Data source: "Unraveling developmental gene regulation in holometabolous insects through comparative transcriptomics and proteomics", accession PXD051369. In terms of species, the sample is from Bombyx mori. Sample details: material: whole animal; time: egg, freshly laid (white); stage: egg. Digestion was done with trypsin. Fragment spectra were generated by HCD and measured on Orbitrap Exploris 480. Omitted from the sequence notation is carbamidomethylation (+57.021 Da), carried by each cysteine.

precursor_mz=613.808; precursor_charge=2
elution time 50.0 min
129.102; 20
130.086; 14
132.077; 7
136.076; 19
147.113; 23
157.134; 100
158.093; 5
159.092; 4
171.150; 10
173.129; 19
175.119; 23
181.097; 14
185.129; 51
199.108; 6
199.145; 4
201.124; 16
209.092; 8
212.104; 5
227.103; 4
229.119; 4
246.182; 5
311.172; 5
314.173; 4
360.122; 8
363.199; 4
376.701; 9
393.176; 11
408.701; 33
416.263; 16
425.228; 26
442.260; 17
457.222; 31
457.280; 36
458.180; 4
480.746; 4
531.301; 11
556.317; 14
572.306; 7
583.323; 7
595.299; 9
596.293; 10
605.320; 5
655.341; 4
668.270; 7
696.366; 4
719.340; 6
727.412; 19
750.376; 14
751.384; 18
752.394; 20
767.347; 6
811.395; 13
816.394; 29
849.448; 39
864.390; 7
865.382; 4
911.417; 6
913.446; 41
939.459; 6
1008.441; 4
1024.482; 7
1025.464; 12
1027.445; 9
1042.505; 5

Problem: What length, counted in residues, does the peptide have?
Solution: Residues: 11.

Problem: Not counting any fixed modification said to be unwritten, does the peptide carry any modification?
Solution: Yes. What should be reported: oxidation on M6.

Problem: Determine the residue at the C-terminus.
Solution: K = lysine.

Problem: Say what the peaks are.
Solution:
- y1, 147.113
- y2, 246.182
- y4, 457.280
- y5, 572.306
- y6, 719.340
- y7, 816.394
- y7^2+, 408.701
- y8, 913.446
- y8^2+, 457.222
- b2, 185.129
- b3, 314.173
- y1-H2O, 129.102
- y1-NH3, 130.086
- y6-CH4SO, 655.341
- y7-CH4SO, 752.394
- y7-CH4SO^2+, 376.701
- y8-CH4SO, 849.448
- y8-CH4SO^2+, 425.228
- y9-H2O, 1024.482
- y9-NH3, 1025.464
- a2, 157.134
- int EP-CO, 199.108
- int EP-H2O, 209.092
- int PN, 212.104
- int EP, 227.103
- int PNV, 311.172
- int PM[Oxidation]D, 360.122
- int PPM[Oxidation]DPN, 668.270

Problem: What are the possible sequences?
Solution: AIEPPM[Oxidation]DPNVK
Match confidence: secure
Likely co-fragmented peptide: DLDRPVDQIR, charge 2, m/z 613.83; its peaks: y1 175.119, b2 229.119, y3 416.263, b6 696.366, y6 727.412, b7 811.395, b8 939.459